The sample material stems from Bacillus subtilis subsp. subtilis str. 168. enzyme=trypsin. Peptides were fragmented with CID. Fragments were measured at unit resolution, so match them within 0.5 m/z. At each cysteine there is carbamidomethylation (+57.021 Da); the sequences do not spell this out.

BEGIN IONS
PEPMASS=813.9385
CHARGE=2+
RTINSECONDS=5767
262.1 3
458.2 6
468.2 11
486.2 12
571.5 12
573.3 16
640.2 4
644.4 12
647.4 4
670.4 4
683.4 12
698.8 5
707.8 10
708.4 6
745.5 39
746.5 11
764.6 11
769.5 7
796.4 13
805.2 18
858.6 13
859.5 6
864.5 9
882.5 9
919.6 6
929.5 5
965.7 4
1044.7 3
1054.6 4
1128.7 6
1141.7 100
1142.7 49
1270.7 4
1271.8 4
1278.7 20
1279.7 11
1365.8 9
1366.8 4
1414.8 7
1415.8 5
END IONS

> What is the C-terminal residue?
Arginine, symbol R.

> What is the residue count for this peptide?
16 residues.

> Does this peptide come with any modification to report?
No, nothing to report.

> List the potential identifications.
- VLGSEPDAITAGDIIR [0.99]

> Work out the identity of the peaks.
a5 = 458.2, b5-H2O = 468.2, b5 = 486.2, y11^2 = 571.5, y5 = 573.3, y6 = 644.4, a7 = 670.4, y14^2 = 707.8, y7 = 745.5, y7+i = 746.5, y15^2 = 764.6, b8 = 769.5, precursor-H2O^2 = 805.2, y8 = 858.6, y8+i = 859.5, b9-H2O = 864.5, b9 = 882.5, y9 = 929.5, y10 = 1044.7, b11 = 1054.6, y11 = 1141.7, y11+i = 1142.7, y12 = 1270.7, y14 = 1414.8, y14+i = 1415.8

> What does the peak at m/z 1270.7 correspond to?
m/z 1270.7 = y12; the last 12 residues (EPDAITAGDIIR), charge 1+.

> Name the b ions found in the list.
b5, b8, b9 and b11.

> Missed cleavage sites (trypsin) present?
Missed cleavages: none.

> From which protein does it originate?
HTH-type transcriptional regulator CymR (cymR, O34527), residues 66 to 81.